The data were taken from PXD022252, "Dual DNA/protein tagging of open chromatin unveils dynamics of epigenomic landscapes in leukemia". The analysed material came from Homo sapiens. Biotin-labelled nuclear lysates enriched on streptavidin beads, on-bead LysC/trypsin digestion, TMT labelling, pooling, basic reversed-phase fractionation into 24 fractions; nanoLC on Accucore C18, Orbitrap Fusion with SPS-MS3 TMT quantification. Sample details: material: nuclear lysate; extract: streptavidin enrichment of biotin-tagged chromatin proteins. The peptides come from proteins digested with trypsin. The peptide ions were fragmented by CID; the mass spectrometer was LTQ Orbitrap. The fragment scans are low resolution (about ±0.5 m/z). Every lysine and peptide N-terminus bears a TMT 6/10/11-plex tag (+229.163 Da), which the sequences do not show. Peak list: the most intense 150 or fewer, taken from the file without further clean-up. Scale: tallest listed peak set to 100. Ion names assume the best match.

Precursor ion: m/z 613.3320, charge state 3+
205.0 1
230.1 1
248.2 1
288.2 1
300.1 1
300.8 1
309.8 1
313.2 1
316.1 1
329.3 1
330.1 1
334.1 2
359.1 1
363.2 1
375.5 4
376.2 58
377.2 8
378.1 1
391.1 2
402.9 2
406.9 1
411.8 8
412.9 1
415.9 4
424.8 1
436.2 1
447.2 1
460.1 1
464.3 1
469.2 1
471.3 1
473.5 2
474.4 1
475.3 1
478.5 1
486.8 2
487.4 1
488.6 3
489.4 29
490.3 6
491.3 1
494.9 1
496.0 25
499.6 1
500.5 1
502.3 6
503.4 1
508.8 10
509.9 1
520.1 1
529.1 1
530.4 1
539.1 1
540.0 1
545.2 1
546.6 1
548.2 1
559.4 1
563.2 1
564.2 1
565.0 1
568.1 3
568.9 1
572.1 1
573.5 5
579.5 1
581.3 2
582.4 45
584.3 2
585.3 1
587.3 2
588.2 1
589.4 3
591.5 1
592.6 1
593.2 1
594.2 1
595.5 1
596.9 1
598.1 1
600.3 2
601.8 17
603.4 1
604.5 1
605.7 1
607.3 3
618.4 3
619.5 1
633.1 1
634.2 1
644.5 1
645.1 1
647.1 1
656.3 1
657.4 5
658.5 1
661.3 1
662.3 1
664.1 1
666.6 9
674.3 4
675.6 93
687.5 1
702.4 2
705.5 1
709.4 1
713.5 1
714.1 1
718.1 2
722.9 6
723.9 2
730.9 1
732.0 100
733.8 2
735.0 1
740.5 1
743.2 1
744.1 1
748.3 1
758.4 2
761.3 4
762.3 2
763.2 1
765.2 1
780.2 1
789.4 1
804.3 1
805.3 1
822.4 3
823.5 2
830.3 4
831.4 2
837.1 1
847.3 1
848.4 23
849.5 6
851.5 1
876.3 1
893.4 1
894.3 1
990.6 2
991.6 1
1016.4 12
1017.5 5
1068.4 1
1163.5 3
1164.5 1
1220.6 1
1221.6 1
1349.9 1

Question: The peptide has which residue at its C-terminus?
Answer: It is lysine (K).

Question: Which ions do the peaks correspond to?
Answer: 376.2 [y(1)+], 489.4 [y(2)+], 618.4 [y(3)+], 822.4 [y(5)+], 411.8 [y(5)++], 496.0 [y(7)++], 587.3 [b(3)+], 674.3 [b(4)+], 761.3 [b(5)+], 848.4 [b(6)+], 1016.4 [b(8)+], 508.8 [b(8)++], 1163.5 [b(9)+], 582.4 [b(9)++], 732.0 [b(12)++], 600.3 [y(3)-H2O+], 657.4 [y(4)-H2O+], 486.8 [y(7)-H2O++], 601.8 [b(10)-H2O++], 666.6 [b(11)-H2O++], 722.9 [b(12)-H2O++], 675.6 [b(11)++ or y(4)+], 607.3 [parent-H2O+++], 377.2 [y(1)+ iso1], 490.3 [y(2)+ iso1], 588.2 [b(3)+ iso1], 619.5 [y(3)+ iso1], 658.5 [y(4)-H2O+ iso1], 762.3 [b(5)+ iso1], 823.5 [y(5)+ iso1], 849.5 [b(6)+ iso1], 1017.5 [b(8)+ iso1], 1164.5 [b(9)+ iso1]

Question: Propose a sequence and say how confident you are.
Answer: {"WGNSSSPAFGELK": 0.99}